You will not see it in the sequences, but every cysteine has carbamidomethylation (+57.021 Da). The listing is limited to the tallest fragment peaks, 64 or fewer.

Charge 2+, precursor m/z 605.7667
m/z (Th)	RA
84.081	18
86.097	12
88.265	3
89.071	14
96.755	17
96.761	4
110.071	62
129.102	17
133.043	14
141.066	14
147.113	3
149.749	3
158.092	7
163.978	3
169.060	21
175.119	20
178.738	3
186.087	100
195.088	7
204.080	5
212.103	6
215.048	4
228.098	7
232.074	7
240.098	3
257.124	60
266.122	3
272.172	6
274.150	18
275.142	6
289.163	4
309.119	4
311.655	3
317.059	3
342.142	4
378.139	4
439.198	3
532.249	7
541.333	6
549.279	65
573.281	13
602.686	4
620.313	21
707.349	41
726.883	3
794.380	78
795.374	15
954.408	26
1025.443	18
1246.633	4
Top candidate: ANACSSAPYNR (99%)
PTMs: only the fixed ones
Calculated monoisotopic mass: 1209.5197 Da
Precursor mass error: -0.7 ppm
Measured neutral mass: 1209.519 Da
Order taken from the database: A1-N2, P8-Y9
Fragment assignments:
  133.04 C(cam) immonium
  158.09 a2
  169.06 b2-NH3
  175.12 y1
  186.09 b2
  204.08 int AC-CO
  232.07 int AC
  240.10 b3-NH3
  257.12 b3
  289.16 y2
  532.25 y4-NH3
  549.28 y4
  620.31 y5
  707.35 y6
  794.38 y7
  954.41 y8
  1025.44 y9

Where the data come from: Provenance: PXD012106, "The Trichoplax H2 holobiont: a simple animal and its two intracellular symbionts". organism=Trichoplax sp. H2. Experimental condition: material: whole animals. Peptides were generated by digestion with trypsin. Spectra were recorded on Q Exactive using HCD fragmentation.